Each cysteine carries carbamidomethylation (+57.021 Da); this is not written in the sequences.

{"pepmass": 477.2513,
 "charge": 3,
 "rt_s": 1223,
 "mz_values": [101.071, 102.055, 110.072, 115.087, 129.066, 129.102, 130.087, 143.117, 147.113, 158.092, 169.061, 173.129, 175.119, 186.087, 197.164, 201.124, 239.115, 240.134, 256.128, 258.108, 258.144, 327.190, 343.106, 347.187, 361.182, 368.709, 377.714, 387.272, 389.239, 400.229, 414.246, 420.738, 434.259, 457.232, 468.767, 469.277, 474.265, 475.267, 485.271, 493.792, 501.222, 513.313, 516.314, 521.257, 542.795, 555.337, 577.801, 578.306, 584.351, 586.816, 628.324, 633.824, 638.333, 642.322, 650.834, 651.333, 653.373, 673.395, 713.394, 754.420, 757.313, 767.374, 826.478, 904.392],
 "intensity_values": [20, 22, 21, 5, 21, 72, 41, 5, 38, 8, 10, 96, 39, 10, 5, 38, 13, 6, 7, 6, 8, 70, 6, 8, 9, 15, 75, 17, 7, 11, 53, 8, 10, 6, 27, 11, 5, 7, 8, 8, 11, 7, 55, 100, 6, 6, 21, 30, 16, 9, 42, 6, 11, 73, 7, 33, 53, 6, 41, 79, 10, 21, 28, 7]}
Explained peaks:
147.11,y1 +K
389.24,y3 +LE
493.79,y8++
586.82,y10++ +AD
651.33,y11++ +E
129.07,b2 +GA
258.11,b3 +E
521.26,b10++
577.80,b11++ +L
642.32,b12++ +E
129.10,y1-H2O
130.09,y1-NH3
258.14,y2-H2O
485.27,y8-NH3++
542.80,y9-NH3++
578.31,y10-NH3++
101.07,a2
102.06,Imm-E
Candidates:
* GAEADRIRGDLEK | 0.99
Chemical formula: C58H100N20O22; Cleavages seen: 6 of 12; From protein: Small ribosomal subunit protein uS3 (rpsC, Q0RRR5); Organism: Frankia alni; Observed mass: 1428.732 Da; Residues whose order the peaks leave open: G1-A2, A4-D5, R6-D10
Apparently also in the isolation window: SLTHELVR (2+, m/z 477.77): y1 175.12, b2 201.12, y3 387.27, y4 516.31, y5 653.37, y6 754.42

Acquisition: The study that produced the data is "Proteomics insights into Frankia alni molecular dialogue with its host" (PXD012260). organism=Frankia alni ACN14a. Conditions of this sample: strain: ACN14a. Digestion: trypsin. MS/MS acquired on Q Exactive.